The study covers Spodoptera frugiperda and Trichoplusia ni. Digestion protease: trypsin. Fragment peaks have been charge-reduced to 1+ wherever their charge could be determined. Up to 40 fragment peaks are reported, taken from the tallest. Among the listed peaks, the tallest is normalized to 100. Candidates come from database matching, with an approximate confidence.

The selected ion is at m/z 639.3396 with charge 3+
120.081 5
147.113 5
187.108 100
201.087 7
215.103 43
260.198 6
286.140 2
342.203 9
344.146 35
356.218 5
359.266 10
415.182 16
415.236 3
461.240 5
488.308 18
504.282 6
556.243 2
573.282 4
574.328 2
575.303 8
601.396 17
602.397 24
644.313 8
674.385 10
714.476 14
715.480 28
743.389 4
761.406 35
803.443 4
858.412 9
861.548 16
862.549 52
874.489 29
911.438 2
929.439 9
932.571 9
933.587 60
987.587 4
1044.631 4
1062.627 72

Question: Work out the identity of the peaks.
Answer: 147.113 = y1+, 556.243 = b5-NH3+, 573.282 = b5+, 575.303 = y5+, 644.313 = b6+, 674.385 = y6+, 743.389 = b7+, 761.406 = y7+, 858.412 = b8+, 874.489 = y8+, 911.438 = b9-H2O+, 929.439 = b9+, 987.587 = y9+

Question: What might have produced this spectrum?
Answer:
* QMAEIAVDAILSVADLEK, 98%

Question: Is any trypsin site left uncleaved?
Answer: The peptide contains none.